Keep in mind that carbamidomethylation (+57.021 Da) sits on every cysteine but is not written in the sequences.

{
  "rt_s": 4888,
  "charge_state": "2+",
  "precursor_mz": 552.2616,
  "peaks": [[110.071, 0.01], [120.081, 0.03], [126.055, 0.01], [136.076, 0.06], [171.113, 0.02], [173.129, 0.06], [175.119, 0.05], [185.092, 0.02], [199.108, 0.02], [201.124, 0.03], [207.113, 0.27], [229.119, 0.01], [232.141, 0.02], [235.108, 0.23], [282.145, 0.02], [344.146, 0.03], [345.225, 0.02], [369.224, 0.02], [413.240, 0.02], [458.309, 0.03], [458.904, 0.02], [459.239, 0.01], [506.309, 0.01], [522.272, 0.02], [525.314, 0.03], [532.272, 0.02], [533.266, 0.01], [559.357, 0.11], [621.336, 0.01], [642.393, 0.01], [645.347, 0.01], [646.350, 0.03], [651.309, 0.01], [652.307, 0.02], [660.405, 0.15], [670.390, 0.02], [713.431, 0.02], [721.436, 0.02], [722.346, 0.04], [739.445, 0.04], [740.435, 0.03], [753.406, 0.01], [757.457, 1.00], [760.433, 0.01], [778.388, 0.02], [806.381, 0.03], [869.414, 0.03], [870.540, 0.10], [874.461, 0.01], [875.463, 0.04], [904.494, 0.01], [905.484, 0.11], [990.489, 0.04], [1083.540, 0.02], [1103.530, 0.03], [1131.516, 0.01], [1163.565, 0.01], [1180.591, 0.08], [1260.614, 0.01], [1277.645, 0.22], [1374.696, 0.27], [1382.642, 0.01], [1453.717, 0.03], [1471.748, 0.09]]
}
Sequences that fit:
- SFFAEAFER (prob. 0.99)
Modifications: none
Molecular formula: C52H70N12O15
Mass error: +0.3 ppm
Matched intensity: 18%
Bond coverage: 5 of 8
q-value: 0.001
Protein match: Anaphase-promoting complex subunit 4 WD40 domain-containing protein (g.16689, A0A1B6G4E3)
Residues: 19-27
Order not fixed by the main ion series: S1-F2, A6-E8
Fragment assignments: 175.12 y(1), 522.27 y(4), 651.31 y(5), 722.35 y(6), 869.41 y(7), 235.11 b(2), 207.11 a(2), 120.08 imm. F
Probably co-isolated: AYLPTTLLGR, 2+, precursor 552.82. Ions: 232.14 y(2), 345.23 y(3), 458.31 y(4), 559.36 y(5), 660.41 y(6), 757.46 y(7), 870.54 y(8)

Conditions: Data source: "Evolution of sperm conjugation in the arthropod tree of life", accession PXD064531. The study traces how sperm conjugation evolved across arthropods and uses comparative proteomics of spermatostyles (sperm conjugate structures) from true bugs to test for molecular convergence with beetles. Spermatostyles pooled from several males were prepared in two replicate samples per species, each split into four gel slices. Conditions of this sample: organism: Cuerna striata; material: spermatostyles (pooled from several males); extract: SDS-PAGE gel slice, in-gel tryptic digest; fraction: gel slice 3. enzyme=trypsin. The experiment used Orbitrap Fusion Lumos as its mass spectrometer.